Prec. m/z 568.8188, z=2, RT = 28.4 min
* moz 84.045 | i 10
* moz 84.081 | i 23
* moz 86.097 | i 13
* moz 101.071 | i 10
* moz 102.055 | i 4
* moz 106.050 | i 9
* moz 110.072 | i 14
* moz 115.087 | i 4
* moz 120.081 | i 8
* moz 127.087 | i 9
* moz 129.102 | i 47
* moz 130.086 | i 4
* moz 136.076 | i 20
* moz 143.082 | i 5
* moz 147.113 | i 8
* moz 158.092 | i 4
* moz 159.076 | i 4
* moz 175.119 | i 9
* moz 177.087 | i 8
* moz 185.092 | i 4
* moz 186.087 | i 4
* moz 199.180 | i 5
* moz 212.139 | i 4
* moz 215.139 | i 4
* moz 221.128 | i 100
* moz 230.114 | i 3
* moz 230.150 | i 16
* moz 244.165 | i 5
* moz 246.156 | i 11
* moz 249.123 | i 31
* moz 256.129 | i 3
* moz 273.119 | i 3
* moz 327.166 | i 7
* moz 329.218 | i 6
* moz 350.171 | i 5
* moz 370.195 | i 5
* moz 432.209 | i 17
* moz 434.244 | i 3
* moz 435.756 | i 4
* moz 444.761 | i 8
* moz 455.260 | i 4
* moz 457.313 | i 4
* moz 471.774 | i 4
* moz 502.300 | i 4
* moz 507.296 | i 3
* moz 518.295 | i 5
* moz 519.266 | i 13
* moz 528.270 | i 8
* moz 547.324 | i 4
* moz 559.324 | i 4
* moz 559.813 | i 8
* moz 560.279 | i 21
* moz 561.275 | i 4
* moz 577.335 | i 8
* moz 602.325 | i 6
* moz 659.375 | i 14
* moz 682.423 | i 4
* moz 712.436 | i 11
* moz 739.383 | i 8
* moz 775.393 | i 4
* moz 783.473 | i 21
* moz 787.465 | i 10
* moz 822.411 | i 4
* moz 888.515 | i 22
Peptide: TFTKWINAR
Certainty: 90%
Modifications: none
Theoretical neutral mass: 1135.6138 Da
Mass error: +8.1 ppm
Share of listed intensity explained: 41%
Stretches of unproven order: W5-N7
What each peak is:
| m/z | ion |
|---|---|
| 84.081 | K-NH3 immonium |
| 86.097 | L/I immonium |
| 120.081 | F immonium |
| 158.092 | y1-NH3 |
| 175.119 | y1 |
| 221.128 | a2 |
| 246.156 | y2 |
| 249.123 | b2 |
| 350.171 | b3 |
| 435.756 | y7-H2O^2 |
| 444.761 | y7^2 |
| 518.295 | y8^2 |
| 559.813 | precursor-H2O^2 |
| 659.375 | y5 |
| 787.465 | y6 |
| 888.515 | y7 |

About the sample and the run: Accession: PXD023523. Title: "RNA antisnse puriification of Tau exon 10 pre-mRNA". This sample is of Homo sapiens origin. Experimental condition: strain: SH-SY5Y; material: cells; genotype: stably expressing Tau minigene; treatment: GAPDH mRNA probe pull-down (control); extract: RNA antisense purification after UV crosslinking. The proteins underwent trypsin digestion. Instrument used: Q Exactive HF. Fragmentation used: HCD.